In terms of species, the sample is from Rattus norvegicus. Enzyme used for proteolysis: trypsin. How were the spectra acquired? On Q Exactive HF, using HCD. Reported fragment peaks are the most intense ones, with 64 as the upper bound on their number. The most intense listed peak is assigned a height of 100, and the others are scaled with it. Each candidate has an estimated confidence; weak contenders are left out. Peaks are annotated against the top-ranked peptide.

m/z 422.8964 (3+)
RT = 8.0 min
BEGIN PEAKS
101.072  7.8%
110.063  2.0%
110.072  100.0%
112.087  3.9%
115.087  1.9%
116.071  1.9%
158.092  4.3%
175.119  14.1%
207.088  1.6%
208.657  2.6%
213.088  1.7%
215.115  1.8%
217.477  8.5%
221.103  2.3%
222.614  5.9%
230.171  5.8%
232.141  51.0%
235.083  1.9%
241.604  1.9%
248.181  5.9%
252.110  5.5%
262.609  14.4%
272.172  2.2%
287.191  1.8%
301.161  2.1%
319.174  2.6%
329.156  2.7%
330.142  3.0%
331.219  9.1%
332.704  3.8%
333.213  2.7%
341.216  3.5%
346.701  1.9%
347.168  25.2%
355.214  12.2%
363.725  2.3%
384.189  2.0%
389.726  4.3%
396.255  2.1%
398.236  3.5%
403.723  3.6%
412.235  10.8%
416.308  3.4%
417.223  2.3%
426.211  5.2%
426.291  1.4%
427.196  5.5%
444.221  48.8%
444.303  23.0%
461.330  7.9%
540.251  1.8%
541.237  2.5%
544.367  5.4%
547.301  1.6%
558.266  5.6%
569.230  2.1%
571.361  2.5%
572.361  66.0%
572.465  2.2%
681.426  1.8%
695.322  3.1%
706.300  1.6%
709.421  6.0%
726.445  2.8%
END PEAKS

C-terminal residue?
Arginine (R)

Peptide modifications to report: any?
No reportable modification.

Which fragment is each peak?
175.119 y1 +R | 331.219 y2 +R | 444.303 y3 +L | 572.361 y4 +Q | 709.421 y5 +H | 355.214 y5++ | 215.115 b4++ | 558.266 b5 +E | 695.322 b6 +H | 158.092 y1-NH3 | 426.291 y3-H2O | 346.701 y5-NH3++ | 540.251 b5-H2O | 541.237 b5-NH3 | 417.223 precursor-NH3+++ | 101.072 Q immonium | 110.072 H immonium | 112.087 R-NH3 immonium

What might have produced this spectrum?
GSQREHQLRR, probability 0.95

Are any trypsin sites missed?
It contains 2, located after R4 and R9.

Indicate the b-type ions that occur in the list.
b4, b5 and b6.

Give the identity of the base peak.
m/z 110.072: H immonium, the immonium ion of histidine.